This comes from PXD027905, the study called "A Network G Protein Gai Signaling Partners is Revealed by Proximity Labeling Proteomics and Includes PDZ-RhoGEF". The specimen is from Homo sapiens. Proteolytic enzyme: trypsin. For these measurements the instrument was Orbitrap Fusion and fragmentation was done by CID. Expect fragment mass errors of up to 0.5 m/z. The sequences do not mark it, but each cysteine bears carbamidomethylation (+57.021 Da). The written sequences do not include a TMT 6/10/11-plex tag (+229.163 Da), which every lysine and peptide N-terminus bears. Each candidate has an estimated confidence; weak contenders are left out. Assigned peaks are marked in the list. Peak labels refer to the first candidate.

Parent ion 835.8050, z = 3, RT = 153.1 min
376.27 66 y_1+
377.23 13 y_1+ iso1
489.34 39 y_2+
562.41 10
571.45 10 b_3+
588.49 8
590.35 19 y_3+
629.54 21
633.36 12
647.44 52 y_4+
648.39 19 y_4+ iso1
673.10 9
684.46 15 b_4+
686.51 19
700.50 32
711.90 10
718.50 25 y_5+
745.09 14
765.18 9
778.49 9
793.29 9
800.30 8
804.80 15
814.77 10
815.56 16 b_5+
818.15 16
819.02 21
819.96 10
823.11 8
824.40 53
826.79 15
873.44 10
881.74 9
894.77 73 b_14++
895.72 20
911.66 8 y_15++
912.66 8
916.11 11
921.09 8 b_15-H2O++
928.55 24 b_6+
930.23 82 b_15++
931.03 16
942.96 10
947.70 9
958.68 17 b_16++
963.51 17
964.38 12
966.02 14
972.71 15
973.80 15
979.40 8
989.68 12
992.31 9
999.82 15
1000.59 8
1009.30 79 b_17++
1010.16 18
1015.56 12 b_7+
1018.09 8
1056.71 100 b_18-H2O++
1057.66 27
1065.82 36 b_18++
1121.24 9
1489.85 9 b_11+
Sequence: DILLMLSDMDINAIAGTLK (99%)
Formula: C105[13C]8H195N23[15N]2O33S2; Calculated monoisotopic mass: 2504.4000 Da; Backbone bonds with an ion: 11 of 18; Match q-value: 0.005; Protein match: Active breakpoint cluster region-related protein (ABR, Q12979); Measured neutral mass: 2504.393 Da; Stretches of unproven order: D1-L3, D8-I11, N12-I14